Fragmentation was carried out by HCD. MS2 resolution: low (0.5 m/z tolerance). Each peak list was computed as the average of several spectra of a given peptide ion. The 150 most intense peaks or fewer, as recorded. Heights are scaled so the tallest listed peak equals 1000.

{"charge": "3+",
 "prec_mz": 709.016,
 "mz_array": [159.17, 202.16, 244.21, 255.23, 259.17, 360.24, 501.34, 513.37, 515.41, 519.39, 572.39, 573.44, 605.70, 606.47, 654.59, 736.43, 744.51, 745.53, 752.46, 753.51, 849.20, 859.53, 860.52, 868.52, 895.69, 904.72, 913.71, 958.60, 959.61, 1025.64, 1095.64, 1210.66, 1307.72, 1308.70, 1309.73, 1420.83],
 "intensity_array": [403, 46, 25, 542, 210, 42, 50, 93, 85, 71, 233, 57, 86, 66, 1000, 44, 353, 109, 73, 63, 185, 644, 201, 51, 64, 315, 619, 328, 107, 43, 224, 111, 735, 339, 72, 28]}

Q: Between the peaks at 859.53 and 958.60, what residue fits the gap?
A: They sit 99.07 apart, and that matches valine (V) (residue mass 99.07).

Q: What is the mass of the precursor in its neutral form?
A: Subtract 1.00728 from the m/z and multiply the result by 3: 2124.026 Da.

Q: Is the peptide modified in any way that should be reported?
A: No, there is none to report.

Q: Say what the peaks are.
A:
y5 515.41
y6 572.39
y8 744.51
y9 859.53
y10 958.60
y11 1095.64
y12 1210.66
y12(2+) 605.70
y13 1307.72
y13(2+) 654.59
y14 1420.83
y16(2+) 849.20
y17(2+) 913.71
y2-H2O 244.21
y17-H2O(2+) 904.72
imm W 159.17
y6 13C 573.44
y8 13C 745.53
y9 13C 860.52
y10 13C 959.61
y13 13C 1308.70

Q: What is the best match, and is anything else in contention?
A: WIEEFLPDHVDTAGGPVSR (prob. 0.99)